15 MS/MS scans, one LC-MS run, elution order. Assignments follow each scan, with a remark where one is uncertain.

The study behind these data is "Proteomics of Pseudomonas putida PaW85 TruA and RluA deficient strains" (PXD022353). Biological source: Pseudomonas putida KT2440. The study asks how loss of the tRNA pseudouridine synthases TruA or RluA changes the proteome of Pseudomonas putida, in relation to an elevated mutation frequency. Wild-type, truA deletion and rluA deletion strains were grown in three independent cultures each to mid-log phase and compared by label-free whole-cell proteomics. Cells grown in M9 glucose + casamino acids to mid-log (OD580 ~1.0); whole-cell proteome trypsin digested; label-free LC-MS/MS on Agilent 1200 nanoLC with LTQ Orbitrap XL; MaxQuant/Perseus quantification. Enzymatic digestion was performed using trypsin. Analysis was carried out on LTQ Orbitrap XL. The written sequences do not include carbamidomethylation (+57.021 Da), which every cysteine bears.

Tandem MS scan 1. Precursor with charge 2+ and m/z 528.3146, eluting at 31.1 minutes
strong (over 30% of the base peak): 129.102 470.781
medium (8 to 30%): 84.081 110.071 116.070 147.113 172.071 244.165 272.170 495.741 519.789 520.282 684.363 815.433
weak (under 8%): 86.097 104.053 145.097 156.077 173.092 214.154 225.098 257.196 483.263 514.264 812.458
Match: GNVKDAVKKP
Match confidence: good
Elemental formula: C46H82N14O14; Share of listed intensity explained: 36%
Fragment annotation: [(84.081, "imm K-NH3"), (116.070, "y1"), (172.071, "b2"), (244.165, "y2"), (470.781, "b9++"), (514.264, "b5"), (684.363, "b7"), (812.458, "b8")]

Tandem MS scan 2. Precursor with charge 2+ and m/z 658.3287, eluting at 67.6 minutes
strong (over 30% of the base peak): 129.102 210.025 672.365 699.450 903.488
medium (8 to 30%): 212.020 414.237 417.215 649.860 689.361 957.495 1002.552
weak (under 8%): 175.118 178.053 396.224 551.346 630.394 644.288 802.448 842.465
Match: no reliable match

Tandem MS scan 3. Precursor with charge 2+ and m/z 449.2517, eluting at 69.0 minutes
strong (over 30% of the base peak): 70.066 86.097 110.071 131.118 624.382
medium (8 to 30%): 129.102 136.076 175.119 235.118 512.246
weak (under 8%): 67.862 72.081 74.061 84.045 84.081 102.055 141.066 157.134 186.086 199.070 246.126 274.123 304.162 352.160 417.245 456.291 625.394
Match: LCPAPALR
Match confidence: speculative
Fragment annotation: [(70.066, "imm P"), (86.097, "imm L/I"), (175.119, "y1"), (246.126, "a2"), (274.123, "b2"), (456.291, "y4"), (624.382, "y6")]

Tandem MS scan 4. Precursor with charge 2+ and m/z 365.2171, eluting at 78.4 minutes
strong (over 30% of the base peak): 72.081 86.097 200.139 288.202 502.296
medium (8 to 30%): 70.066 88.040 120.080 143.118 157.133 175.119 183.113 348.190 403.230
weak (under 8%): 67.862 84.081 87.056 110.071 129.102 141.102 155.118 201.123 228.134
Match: LGGVDLR
Match confidence: tentative
Other candidates: IGGVDLR [speculative]
Leucine and isoleucine cannot be told apart here.
Fragment annotation, assuming the first: [(72.081, "imm V"), (86.097, "imm L/I"), (88.040, "imm D"), (143.118, "a2"), (175.119, "y1"), (200.139, "a3"), (228.134, "b3"), (288.202, "y2"), (403.230, "y3"), (502.296, "y4")]

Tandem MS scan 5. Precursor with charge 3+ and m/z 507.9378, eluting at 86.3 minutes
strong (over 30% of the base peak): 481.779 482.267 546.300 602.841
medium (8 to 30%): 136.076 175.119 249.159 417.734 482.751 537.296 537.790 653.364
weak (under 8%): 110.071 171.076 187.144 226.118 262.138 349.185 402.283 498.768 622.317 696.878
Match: ESTLEGFRAEVRK
Match confidence: firm
Elemental formula: C65H108N20O22; Share of listed intensity explained: 63%
Fragment annotation: [(402.283, "y3"), (481.779, "y8++"), (537.296, "y9-H2O++"), (537.790, "y9-NH3++"), (546.300, "y9++"), (602.841, "y10++"), (653.364, "y11++"), (696.878, "y12++")]

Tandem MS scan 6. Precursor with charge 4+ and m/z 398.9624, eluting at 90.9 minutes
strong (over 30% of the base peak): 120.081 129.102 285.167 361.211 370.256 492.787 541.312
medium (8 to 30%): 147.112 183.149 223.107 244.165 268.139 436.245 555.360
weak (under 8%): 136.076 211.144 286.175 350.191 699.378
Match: not identified

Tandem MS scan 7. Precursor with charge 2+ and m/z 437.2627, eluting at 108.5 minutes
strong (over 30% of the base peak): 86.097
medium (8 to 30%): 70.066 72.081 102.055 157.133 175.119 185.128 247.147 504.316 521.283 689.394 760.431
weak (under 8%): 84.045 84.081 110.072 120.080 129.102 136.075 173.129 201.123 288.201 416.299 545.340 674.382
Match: LADSAKLR
Match confidence: fair
Fragment annotation: [(84.081, "imm K-NH3"), (86.097, "imm L/I"), (157.133, "a2"), (175.119, "y1"), (185.128, "b2"), (288.201, "y2"), (416.299, "y3"), (689.394, "y6"), (760.431, "y7")]

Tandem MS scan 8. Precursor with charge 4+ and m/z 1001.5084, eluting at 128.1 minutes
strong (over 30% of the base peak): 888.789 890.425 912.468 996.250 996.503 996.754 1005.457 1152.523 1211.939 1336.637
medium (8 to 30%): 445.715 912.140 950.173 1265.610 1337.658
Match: unidentified

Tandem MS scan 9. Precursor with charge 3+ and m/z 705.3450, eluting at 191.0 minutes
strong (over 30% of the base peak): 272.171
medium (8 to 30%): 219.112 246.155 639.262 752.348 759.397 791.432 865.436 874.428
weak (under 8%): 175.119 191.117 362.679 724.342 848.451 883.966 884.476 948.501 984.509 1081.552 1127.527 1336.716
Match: MHQQNILFDLDGTLTDPR
Match confidence: good
Elemental formula: C91H144N26O30S; Share of listed intensity explained: 68%
Fragment annotation: [(175.119, "y1"), (272.171, "y2"), (639.262, "b5"), (752.348, "b6"), (759.397, "y7"), (865.436, "b7"), (874.428, "y8"), (1127.527, "b9")]

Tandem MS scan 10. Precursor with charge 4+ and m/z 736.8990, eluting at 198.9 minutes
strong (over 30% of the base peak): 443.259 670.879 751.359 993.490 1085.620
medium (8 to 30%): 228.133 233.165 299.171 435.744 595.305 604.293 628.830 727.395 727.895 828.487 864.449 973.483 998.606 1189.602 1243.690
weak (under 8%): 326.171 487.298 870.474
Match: unassigned

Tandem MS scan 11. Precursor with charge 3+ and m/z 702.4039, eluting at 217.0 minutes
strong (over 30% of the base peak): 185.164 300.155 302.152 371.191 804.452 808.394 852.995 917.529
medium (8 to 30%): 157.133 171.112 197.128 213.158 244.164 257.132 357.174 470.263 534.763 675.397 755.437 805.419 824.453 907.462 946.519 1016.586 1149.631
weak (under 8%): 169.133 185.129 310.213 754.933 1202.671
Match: GLMVPVIFVSGHADVPIVVR
Match confidence: good
Elemental formula: C98H161N25O24S; Share of listed intensity explained: 24%
Fragment annotation: [(171.112, "b2"), (302.152, "b3"), (310.213, "PVI internal"), (754.933, "y14++"), (804.452, "y15++"), (852.995, "y16++"), (1149.631, "y11")]

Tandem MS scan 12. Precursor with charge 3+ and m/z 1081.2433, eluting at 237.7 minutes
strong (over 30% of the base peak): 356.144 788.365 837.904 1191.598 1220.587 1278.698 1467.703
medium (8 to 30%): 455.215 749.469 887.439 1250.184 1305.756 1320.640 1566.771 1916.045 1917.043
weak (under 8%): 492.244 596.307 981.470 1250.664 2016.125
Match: no reliable match

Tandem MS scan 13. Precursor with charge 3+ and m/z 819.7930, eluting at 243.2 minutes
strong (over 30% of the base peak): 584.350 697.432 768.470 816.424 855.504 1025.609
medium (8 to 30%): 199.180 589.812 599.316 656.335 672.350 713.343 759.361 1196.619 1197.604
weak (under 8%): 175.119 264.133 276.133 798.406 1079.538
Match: no confident match

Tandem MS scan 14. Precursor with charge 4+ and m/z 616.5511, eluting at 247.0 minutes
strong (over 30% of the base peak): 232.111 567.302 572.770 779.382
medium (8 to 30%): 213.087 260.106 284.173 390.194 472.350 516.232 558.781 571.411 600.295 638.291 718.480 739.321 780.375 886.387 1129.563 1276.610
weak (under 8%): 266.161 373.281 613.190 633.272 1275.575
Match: no reliable match

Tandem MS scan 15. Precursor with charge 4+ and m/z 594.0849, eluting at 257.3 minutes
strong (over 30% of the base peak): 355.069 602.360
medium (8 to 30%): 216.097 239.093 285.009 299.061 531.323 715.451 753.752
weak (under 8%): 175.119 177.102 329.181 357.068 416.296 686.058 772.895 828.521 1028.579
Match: no confident match